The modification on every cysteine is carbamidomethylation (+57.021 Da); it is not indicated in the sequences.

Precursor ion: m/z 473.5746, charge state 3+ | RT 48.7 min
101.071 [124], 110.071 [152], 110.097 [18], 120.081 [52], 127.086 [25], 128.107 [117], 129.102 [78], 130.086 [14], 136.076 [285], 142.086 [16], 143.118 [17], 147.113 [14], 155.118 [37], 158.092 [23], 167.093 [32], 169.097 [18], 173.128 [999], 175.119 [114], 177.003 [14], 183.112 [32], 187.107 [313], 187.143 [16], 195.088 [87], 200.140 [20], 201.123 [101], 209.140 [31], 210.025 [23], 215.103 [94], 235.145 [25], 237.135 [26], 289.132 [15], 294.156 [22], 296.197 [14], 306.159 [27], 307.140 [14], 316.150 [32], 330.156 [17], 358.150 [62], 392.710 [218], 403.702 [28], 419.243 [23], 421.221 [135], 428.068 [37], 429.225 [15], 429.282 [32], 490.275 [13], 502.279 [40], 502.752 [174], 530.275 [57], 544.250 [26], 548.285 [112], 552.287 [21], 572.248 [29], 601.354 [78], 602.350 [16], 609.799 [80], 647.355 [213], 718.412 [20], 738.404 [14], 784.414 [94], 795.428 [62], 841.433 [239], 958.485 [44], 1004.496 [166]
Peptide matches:
1) TVDVYGHVT[Formyl]LMR, probability 90%
Chemical formula: C62H99N17O19S; Monoisotopic mass: 1417.7024 Da; Precursor error: -0.3 ppm; Intensity explained: 78%; Backbone bonds with an ion: 10 of 11; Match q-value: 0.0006
Matched peaks:
101.071 [124] ?, 110.071 [152] imm H, 110.097 [18] ?, 120.081 [52] ?, 127.086 [25] ?, 128.107 [117] ?, 129.102 [78] ?, 130.086 [14] ?, 136.076 [285] imm Y, 142.086 [16] ?, 143.118 [17] ?, 147.113 [14] ?, 155.118 [37] ?, 158.092 [23] y1-NH3, 167.093 [32] GH-CO internal, 169.097 [18] ?, 173.128 [999] a2, 175.119 [114] y1, 177.003 [14] ?, 183.112 [32] b2-H2O, 187.107 [313] VD-CO internal, 187.143 [16] ?, 195.088 [87] GH internal, 200.140 [20] ?, 201.123 [101] b2, 209.140 [31] HV-CO internal, 210.025 [23] ?, 215.103 [94] VD internal, 235.145 [25] ?, 237.135 [26] HV internal, 289.132 [15] y2-NH3, 294.156 [22] GHV internal, 296.197 [14] ?, 306.159 [27] y2, 307.140 [14] ?, 316.150 [32] b3, 330.156 [17] ?, 358.150 [62] YGH internal, 392.710 [218] y6++, 403.702 [28] ?, 419.243 [23] y3, 421.221 [135] y7++, 428.068 [37] ?, 429.225 [15] ?, 429.282 [32] ?, 490.275 [13] ?, 502.279 [40] ?, 502.752 [174] y8++, 530.275 [57] y4-H2O, 544.250 [26] ?, 548.285 [112] y4, 552.287 [21] y9++, 572.248 [29] ?, 601.354 [78] ?, 602.350 [16] ?, 609.799 [80] y10++, 647.355 [213] y5, 718.412 [20] ?, 738.404 [14] ?, 784.414 [94] y6, 795.428 [62] ?, 841.433 [239] y7, 958.485 [44] ?, 1004.496 [166] y8

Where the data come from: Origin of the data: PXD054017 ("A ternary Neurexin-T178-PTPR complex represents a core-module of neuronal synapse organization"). Species in the dataset: Mus musculus and Rattus norvegicus. Enzyme: trypsin.